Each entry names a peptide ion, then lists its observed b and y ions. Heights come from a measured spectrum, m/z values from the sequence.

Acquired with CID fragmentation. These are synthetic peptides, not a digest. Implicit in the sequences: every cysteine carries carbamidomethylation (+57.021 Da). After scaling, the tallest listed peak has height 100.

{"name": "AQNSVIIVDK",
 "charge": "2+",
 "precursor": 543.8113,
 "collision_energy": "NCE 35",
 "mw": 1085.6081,
 "mz": [200.103, 262.140, 314.146, 343.726, 361.208, 401.178, 444.263, 474.292, 500.246, 508.293, 587.376, 613.330, 686.445, 726.414, 773.477, 825.483, 887.520, 940.510],
 "i": [23, 11, 9, 8, 17, 9, 7, 20, 32, 13, 39, 11, 18, 7, 21, 9, 100, 4],
 "ion": ["b2", "y2", "b3", "y6++", "y3", "b4", "y8++", "y4", "b5", "y9++", "y5", "b6", "y6", "b7", "y7", "b8", "y8", "b9"]}

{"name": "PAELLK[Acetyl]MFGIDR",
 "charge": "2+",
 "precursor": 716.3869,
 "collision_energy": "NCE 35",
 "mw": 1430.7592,
 "mz": [290.146, 298.140, 403.230, 411.224, 454.737, 460.251, 511.279, 524.308, 607.320, 632.342, 667.860, 694.413, 738.360, 825.454, 908.466, 972.522, 1021.550, 1029.544, 1134.634, 1142.628, 1257.655, 1263.677, 1334.714],
 "i": [13, 19, 11, 28, 1, 57, 2, 22, 58, 3, 1, 42, 84, 26, 100, 35, 55, 12, 26, 17, 9, 18, 5],
 "ion": ["y2", "b3", "y3", "b4", "y7++", "y4", "y8++", "b5", "y5", "y10++", "y11++", "b6", "y6", "b7", "y7", "b8", "y8", "b9", "y9", "b10", "b11", "y10", "y11"]}

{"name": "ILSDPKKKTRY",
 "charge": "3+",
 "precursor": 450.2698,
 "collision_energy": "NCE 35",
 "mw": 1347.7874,
 "mz": [227.175, 429.234, 439.230, 460.787, 518.301, 561.817, 567.325, 618.359, 695.420],
 "i": [8, 5, 1, 25, 1, 100, 1, 14, 1],
 "ion": ["b2", "b4", "y3", "y7++", "y8++", "y9++", "y4", "y10++", "y5"]}

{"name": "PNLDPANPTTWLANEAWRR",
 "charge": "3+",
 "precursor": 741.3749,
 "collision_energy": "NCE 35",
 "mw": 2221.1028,
 "mz": [325.187, 440.214, 722.347, 750.889, 807.910, 843.429, 891.955, 902.459, 949.469, 1006.011, 1063.032],
 "i": [2, 9, 2, 5, 2, 2, 100, 1, 25, 26, 8],
 "ion": ["b3", "b4", "b7", "y12++", "y13++", "y14++", "y15++", "y7", "y16++", "y17++", "y18++"]}